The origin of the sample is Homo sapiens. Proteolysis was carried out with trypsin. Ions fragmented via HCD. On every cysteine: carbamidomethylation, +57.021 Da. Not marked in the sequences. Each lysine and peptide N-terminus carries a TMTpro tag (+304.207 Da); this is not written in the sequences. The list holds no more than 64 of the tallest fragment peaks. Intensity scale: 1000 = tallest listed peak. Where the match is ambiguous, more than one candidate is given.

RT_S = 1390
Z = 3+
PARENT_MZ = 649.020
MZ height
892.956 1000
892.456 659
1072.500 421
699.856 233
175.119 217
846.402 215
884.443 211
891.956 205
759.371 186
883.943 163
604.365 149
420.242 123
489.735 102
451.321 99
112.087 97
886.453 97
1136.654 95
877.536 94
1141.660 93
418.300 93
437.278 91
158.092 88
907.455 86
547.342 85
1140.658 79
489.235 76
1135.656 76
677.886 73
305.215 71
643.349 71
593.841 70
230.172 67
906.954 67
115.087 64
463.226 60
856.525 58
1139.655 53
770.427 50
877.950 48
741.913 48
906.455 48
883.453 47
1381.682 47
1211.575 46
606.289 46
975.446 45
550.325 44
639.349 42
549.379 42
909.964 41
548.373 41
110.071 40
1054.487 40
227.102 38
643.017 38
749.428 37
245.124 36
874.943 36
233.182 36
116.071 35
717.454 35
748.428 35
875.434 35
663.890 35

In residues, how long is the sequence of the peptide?
The peptide is 16 residues long.

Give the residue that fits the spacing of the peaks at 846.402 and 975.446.
Peak-to-peak difference 129.044; matches glutamate (E), residue mass 129.043.

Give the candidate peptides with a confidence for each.
1. LEGIRPESPAQGSGSR | 0.99

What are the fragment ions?
1072.50: y(11), 699.86: y(14)²⁺, 175.12: y(1), 846.40: y(9), 759.37: y(8), 604.37: b(3), 112.09: Imm-R-NH3, 418.30: b(1), 437.28: b(5)²⁺, 158.09: y(1)-NH3, 547.34: b(2), 677.89: b(10)²⁺, 305.22: whole tag, 643.35: prec-NH3³⁺, 593.84: b(8)²⁺, 463.23: y(5), 856.53: b(5)-NH3, 770.43: b(12)²⁺, 741.91: b(11)²⁺, 1381.68: y(14)-NH3, 1211.58: y(12)-NH3, 606.29: y(12)-NH3²⁺, 975.45: y(10), 550.33: b(7)²⁺, 1054.49: y(11)-H2O, 643.02: prec-H2O³⁺, 245.12: y(2)-NH3, 717.45: b(4)

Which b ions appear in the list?
b1, b2, b3, b4, b5, b7, b8, b10, b11 and b12.

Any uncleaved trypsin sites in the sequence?
No missed sites.